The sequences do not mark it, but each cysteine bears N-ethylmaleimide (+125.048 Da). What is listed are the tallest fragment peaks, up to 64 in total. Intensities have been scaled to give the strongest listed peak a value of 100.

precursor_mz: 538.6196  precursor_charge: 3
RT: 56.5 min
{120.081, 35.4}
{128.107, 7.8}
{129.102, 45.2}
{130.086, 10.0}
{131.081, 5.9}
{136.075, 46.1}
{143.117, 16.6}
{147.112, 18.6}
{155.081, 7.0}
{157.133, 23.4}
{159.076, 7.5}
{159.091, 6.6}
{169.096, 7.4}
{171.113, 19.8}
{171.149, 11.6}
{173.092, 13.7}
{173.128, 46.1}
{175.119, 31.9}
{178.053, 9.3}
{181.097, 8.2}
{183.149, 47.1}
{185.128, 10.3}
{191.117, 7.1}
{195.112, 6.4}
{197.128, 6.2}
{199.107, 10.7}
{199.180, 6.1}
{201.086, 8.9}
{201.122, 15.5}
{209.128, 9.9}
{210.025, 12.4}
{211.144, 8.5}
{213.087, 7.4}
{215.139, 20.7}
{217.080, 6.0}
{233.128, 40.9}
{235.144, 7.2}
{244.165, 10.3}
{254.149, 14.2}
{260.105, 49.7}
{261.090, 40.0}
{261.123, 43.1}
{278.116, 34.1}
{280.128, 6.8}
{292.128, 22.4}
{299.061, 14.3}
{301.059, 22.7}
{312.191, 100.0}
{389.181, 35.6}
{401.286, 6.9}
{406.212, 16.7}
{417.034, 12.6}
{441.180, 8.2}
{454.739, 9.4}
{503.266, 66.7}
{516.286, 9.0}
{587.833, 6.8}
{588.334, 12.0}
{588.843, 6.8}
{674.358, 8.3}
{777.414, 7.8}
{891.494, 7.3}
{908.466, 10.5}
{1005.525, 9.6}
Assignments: y(1) +R = 175.119, y(5) = 674.358, y(6)++ +H = 406.212, y(7) +P = 908.466, y(7)++ = 454.739, y(8) +P = 1005.525, y(8)++ = 503.266, b(2) +EA = 201.086, b(3)-H2O = 280.128, a(2) = 173.092, immonium W = 159.091
Putative peptide: EAPIPTPPHWLAER, 0.90
Modifications: none; Mass error: +0.5 ppm; Matched intensity: 16%; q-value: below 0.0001; From protein: Threonine--tRNA ligase, mitochondrial (Tars2, Q68FW7); Neutral mass: 1612.837 Da; Order not fixed by the main ion series: E1-A2, P3-T6, W10-E13

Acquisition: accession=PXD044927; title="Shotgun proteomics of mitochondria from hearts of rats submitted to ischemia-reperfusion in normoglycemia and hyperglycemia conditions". Taxon: Rattus norvegicus. The sample: material: cardiac mitochondria; treatment: ex vivo ischemia-reperfusion; medium: hyperglycemic Krebs-Henseleit buffer. The peptides result from digestion with trypsin. For these measurements the instrument was Q Exactive HF.